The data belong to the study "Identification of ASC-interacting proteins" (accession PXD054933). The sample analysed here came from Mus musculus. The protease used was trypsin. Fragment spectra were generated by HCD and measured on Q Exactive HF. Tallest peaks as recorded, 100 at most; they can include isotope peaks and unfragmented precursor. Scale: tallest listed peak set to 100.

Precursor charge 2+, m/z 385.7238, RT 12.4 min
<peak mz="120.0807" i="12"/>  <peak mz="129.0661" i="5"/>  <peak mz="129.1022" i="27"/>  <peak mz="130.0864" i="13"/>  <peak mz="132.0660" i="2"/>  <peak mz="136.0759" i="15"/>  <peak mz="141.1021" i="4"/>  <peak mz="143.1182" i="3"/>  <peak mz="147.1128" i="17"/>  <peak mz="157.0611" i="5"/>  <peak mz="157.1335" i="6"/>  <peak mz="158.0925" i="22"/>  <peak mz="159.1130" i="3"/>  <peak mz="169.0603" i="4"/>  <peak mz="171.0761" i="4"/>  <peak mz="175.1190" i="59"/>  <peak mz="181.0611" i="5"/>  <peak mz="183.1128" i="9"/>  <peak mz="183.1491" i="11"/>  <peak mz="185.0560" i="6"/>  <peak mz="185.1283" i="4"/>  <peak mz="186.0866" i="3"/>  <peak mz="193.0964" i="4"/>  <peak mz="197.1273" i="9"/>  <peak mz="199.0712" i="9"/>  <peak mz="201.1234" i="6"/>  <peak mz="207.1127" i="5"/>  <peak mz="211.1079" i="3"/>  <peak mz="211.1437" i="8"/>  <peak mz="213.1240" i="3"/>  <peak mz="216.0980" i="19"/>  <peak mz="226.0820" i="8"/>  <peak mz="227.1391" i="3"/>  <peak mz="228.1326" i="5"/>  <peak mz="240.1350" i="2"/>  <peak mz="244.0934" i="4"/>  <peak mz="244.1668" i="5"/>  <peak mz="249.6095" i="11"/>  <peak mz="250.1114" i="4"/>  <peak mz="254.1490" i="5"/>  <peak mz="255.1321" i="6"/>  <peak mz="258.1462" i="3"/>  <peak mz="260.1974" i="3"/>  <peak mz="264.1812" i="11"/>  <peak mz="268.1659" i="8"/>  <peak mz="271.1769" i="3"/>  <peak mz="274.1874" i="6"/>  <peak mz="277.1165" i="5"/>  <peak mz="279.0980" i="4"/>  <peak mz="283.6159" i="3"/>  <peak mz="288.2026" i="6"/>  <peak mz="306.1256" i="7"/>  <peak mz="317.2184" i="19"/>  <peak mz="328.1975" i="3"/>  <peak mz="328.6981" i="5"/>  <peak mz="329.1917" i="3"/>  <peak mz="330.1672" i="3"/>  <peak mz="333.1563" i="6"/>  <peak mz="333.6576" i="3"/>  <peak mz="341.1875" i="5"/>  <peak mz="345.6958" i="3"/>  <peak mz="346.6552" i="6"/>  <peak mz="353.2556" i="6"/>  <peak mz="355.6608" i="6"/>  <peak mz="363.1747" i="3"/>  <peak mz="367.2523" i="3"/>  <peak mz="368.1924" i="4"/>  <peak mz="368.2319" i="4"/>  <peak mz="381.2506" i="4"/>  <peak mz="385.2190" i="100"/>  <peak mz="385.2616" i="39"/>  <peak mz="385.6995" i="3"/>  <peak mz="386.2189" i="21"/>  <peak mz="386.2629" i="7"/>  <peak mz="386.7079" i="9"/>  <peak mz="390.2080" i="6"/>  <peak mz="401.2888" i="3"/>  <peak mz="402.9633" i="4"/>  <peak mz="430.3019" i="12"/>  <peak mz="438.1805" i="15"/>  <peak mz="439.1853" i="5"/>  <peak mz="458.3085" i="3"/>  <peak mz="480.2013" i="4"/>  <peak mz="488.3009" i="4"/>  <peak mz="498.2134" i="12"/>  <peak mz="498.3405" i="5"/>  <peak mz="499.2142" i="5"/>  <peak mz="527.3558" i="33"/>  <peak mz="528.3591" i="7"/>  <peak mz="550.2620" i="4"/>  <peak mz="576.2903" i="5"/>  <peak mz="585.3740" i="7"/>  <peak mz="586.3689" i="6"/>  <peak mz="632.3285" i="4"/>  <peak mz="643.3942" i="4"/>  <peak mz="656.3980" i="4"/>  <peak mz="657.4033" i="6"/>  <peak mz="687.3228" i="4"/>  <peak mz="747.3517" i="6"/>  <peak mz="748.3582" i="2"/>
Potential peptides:
- NEPIGLK 0.99
Mods: none; Explained intensity: 22%; Backbone bonds with an ion: 6 of 6; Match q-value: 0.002; Source protein: Katanin p80 WD40 repeat-containing subunit B1 (Katnb1, Q8BG40); Order not fixed by the main ion series: none
Ions assigned: 129.1022 [y1-H2O], 130.0864 [y1-NH3], 147.1128 [y1], 216.0980 [a2], 226.0820 [b2-H2O], 244.0934 [b2], 260.1974 [y2], 264.1812 [y5^2+], 268.1659 [internal-PIG], 317.2184 [y3], 381.2506 [internal-PIGL], 430.3019 [y4], 527.3558 [y5], 528.3591 [y5 M+1], 656.3980 [y6]